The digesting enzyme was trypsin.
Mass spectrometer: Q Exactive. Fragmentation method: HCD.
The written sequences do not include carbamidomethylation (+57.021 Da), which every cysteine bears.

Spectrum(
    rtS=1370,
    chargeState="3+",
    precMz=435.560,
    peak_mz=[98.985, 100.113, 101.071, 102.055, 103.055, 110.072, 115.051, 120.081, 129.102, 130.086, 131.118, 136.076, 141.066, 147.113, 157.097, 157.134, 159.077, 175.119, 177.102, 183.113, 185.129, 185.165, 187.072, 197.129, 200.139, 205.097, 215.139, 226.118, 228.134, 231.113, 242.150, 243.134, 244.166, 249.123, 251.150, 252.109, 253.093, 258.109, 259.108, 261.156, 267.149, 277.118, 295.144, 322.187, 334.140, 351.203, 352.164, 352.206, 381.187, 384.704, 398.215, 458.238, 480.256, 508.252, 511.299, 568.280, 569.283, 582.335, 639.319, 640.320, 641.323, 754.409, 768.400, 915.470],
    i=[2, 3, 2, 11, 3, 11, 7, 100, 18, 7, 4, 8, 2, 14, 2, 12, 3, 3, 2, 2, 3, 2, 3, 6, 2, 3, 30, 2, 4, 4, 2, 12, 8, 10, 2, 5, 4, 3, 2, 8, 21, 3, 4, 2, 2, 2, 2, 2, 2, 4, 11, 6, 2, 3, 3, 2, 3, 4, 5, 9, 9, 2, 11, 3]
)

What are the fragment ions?
147.113,y1 +K
261.156,y2 +N
398.215,y3 +H
511.299,y4 +L
582.335,y5 +A
768.400,y7 +GE
384.704,y7 2+
915.470,y8 +F
458.238,y8 2+
243.134,b2 +LE
129.102,y1-H2O
130.086,y1-NH3
381.187,y3-NH3
215.139,a2
157.134,internal AL-CO
159.077,internal GE-CO
177.102,internal FG-CO
185.129,internal AL
187.072,internal GE
205.097,internal FG
249.123,internal EF-CO
251.150,internal LH
252.109,internal HN
258.109,internal GEA
259.108,internal EF-H2O
267.149,internal FF-CO
277.118,internal EF
295.144,internal FF
322.187,internal ALH
334.140,internal FGE
352.164,internal FFG
102.055,immonium E
110.072,immonium H
120.081,immonium F

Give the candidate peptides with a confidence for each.
1. LEFFGEALHNK, probability 99%

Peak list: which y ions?
y1, y2, y3, y4, y5, y7 and y8.

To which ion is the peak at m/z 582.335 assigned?
m/z 582.335 is due to y5, that is, the last 5 residues (ALHNK), charge 1+.

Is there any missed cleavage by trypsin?
No, none.